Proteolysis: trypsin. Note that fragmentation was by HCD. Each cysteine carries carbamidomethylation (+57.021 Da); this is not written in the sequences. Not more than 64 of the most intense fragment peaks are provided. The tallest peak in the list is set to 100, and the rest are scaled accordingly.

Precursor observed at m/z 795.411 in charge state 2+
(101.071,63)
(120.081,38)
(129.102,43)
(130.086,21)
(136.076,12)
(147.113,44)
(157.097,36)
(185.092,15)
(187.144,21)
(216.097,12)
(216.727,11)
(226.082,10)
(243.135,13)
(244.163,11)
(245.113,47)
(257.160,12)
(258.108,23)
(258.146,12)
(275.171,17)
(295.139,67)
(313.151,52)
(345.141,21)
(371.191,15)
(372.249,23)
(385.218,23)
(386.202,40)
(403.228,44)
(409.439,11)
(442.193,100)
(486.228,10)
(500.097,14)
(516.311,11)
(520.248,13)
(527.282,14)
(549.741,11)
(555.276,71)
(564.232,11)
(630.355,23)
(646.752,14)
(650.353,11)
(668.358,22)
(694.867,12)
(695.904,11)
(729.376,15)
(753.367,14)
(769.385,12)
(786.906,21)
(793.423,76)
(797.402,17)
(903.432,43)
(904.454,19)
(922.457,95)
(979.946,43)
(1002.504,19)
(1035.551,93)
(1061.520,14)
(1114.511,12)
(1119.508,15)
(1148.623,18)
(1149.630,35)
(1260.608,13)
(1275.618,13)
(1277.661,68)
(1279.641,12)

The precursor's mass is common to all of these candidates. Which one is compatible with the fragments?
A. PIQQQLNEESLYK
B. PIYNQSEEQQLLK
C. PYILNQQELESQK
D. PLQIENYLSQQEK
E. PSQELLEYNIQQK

E, sequence PSQELLEYNIQQK. Matches (b and y ions) = 1 for A, 1 for B, 2 for C, 1 for D and 16 for E.

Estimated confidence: confident
Marked peaks:
mz,ion
101.071,imm. Q
129.102,y1-18
130.086,y1-17
136.076,imm. Y
147.113,y1
157.097,a2
185.092,b2
216.097,int. SQ
243.135,int. EL
257.160,y2-18
258.108,int. QE
258.146,y2-17
275.171,y2
295.139,b3-18
313.151,b3
345.141,int. SQE
371.191,int. QEL
385.218,y3-18
386.202,y3-17
403.228,y3
442.193,b4
516.311,y4
527.282,a5
555.276,b5
630.355,y5
650.353,b6-18
668.358,b6
694.867,y11-17^2
786.906,prec-17^2
793.423,y6
797.402,b7
904.454,y7-18
922.457,y7
1035.551,y8
1148.623,y9
1277.661,y10